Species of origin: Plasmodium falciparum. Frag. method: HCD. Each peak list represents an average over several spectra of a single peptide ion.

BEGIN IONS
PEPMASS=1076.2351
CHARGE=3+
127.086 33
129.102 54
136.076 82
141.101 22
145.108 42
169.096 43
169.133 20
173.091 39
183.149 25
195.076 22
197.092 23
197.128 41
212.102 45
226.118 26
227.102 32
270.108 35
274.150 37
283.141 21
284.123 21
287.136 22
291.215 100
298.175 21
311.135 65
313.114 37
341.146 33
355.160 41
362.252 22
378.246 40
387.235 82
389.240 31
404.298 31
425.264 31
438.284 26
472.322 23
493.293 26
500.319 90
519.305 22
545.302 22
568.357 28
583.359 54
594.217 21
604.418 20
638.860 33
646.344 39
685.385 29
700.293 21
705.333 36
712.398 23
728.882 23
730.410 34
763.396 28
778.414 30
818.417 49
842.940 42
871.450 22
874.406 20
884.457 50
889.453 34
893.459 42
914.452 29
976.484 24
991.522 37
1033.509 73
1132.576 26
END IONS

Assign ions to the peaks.
y_5 545.302, y_6 +C(+57.02) 705.333, y_7 +L 818.417, y_8 +A 889.453, y_9 +S 976.484, y_10 +G 1033.509, y_11 +V 1132.576, b_1 +(+144.10)-E 274.150, b_2 +L 387.235, b_3 +L 500.319, b_5 +TE 730.410, b_9++ 685.385, b_11++ +GE 778.414, b_12++ +E 842.940, b_13++ +T 893.459, b_15++ +PV 991.522, y_8-H2O 871.450, b_4-H2O 583.359, b_5-H2O 712.398, b_13-H2O++ 884.457, a_3 472.322, internal PV-CO 169.133, internal PV 197.128, internal TPV 298.175, internal GYK(+144.10) 493.293, Y immonium 136.076, cleaved tag 145.108

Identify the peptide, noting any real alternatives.
1. (+144.10)-ELLTEFGYK(+144.10)GEETPVIVGSALC(+57.02)ALEGR	99%